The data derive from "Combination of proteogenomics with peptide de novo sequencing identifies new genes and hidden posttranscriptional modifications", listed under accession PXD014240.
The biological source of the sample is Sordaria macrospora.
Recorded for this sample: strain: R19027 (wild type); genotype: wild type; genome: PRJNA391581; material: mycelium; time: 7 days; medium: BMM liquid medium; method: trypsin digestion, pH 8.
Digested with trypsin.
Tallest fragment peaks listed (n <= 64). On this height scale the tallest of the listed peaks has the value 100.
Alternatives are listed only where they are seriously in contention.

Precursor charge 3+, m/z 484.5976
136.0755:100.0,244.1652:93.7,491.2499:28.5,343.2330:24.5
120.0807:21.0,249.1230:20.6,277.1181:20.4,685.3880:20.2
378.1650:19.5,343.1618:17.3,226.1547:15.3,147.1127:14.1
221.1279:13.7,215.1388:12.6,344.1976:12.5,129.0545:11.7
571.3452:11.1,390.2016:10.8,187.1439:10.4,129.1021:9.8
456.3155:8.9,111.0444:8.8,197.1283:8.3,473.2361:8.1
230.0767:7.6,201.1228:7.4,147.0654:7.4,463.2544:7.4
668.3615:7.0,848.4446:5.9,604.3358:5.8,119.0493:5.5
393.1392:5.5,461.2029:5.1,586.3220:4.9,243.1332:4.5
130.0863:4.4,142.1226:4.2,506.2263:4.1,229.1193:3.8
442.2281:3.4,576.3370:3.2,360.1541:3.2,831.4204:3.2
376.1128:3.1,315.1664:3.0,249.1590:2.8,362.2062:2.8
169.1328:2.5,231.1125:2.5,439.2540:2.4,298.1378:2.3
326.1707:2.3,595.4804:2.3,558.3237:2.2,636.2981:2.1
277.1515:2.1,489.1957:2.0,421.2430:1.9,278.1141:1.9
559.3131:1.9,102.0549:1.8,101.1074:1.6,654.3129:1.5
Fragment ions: 147.11 = y1 +K | 244.17 = y2 +P | 343.23 = y3 +V | 456.32 = y4 +I | 571.35 = y5 +D | 685.39 = y6 +N | 848.44 = y7 +Y | 215.14 = b2 +IT | 362.21 = b3 +F | 491.25 = b4 +E | 604.34 = b5 +L | 129.10 = y1-H2O | 130.09 = y1-NH3 | 226.15 = y2-H2O | 668.36 = y6-NH3 | 831.42 = y7-NH3 | 197.13 = b2-H2O | 344.20 = b3-H2O | 473.24 = b4-H2O | 586.32 = b5-H2O | 187.14 = a2 | 463.25 = a4 | 576.34 = a5 | 201.12 = internal-DI-CO | 221.13 = internal-TF-CO | 229.12 = internal-DI | 230.08 = internal-ND | 231.11 = internal-TF-H2O | 243.13 = internal-EL | 249.12 = internal-TF | 277.12 = internal-FE | 278.11 = internal-YN | 343.16 = internal-NDI | 360.15 = internal-TFE-H2O | 378.17 = internal-TFE | 390.20 = internal-FEL | 393.14 = internal-YND | 442.23 = internal-NDIV | 506.23 = internal-LYND | 101.11 = immonium K | 102.05 = immonium E | 120.08 = immonium F | 136.08 = immonium Y
Best candidate: ITFELYNDIVPK (confidence 0.99)
PTMs: none
Intensity explained: 88%
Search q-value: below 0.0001
Protein match: peptidylprolyl isomerase (SMACR_06278, A0A8S9A301)
Residues: 28-39
Organism: Sordaria macrospora